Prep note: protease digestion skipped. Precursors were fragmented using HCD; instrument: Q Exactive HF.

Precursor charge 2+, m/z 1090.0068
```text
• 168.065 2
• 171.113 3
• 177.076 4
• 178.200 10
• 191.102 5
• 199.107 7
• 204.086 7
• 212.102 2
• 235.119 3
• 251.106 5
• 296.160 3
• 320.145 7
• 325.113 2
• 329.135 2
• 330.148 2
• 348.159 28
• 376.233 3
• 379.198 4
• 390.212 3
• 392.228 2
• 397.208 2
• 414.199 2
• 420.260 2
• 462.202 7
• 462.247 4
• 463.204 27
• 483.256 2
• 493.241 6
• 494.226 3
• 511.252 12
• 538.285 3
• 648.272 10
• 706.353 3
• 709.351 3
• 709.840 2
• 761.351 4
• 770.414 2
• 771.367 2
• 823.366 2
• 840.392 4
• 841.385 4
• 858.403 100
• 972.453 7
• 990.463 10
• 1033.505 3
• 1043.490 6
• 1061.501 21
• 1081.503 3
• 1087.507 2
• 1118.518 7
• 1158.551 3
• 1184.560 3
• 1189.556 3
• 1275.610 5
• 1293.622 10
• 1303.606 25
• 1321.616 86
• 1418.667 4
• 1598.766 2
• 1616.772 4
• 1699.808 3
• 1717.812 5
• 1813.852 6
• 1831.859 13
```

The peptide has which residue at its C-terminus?
Methionine [M].

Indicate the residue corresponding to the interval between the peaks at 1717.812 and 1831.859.
The residue mass of asparagine (N) is 114.043, which matches the gap of 114.047.

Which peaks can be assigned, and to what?
y2 +TM at 251.106 | y3 +P at 348.159 | y4 +N at 462.202 | y7 +PTT at 761.351 | y8 +P at 858.403 | y10 +PY at 1118.518 | y11 +A at 1189.556 | b2 +HP at 235.119 | b4 +IN at 462.247 | b10 at 990.463 | b11 +A at 1061.501 | b12 +P at 1158.551 | b13 +Y at 1321.616 | b14 +P at 1418.667 | b14(2+) at 709.840 | b16 +PT at 1616.772 | b17 +T at 1717.812 | b18 +N at 1831.859 | y3-18 at 330.148 | y8-18 at 840.392 | b10-18 at 972.453 | b11-18 at 1043.490 | b13-18 at 1303.606 | b16-18 at 1598.766 | b17-18 at 1699.808 | b18-18 at 1813.852 | a11 at 1033.505 | a13 at 1293.622 | p-17(2+) at 1081.503 | internal-PT-28 at 171.113 | internal-PT at 199.107 | internal-NP at 212.102 | internal-PPT at 296.160 | internal-PPTT at 397.208 | internal-NPTT at 414.199 | internal-PPTTN at 511.252

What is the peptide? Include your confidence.
HPINPTTGGDAPYPPTTNPTM (prob. 99%)

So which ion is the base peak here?
Peak at m/z 858.403, assigned y8: the last 8 residues (PPTTNPTM), charge 1+.